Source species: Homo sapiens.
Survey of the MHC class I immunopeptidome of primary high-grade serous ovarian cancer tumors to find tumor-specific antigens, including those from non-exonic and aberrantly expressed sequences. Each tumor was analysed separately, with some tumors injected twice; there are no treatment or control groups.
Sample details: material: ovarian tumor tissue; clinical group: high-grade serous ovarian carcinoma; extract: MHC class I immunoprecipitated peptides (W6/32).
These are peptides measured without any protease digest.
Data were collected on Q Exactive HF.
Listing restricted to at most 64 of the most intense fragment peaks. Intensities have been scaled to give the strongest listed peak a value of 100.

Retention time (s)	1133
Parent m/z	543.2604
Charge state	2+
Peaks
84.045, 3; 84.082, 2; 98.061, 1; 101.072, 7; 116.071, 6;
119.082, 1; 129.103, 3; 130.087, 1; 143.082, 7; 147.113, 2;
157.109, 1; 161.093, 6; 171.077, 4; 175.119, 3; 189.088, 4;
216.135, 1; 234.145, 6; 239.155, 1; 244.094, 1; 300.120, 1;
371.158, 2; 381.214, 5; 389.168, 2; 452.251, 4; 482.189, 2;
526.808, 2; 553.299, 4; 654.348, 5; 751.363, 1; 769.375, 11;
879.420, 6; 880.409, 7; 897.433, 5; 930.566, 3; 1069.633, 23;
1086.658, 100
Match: STQDTTAFSK
Confidence: 0.99
Mods: none
Formula: C45H72N12O19
Monoisotopic mass: 1084.5037 Da
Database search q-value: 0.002
Source protein: Mucin-4 (MUC4, Q99102)
Protein positions: 314-323
Measured neutral mass: 1084.506 Da
Ions assigned:
y1 147.113
y2 234.145
y3 381.214
y4 452.251
y5 553.299
y6 654.348
y7 769.375
y8 897.433
b2 189.088
y1-18 129.103
y1-17 130.087
y2-18 216.135
y7-18 751.363
y8-18 879.420
y8-17 880.409
b2-18 171.077
b3-17 300.120
a2 161.093
internal DTTA 389.168
Q-17 immonium 84.045
K-17 immonium 84.082
Q immonium 101.072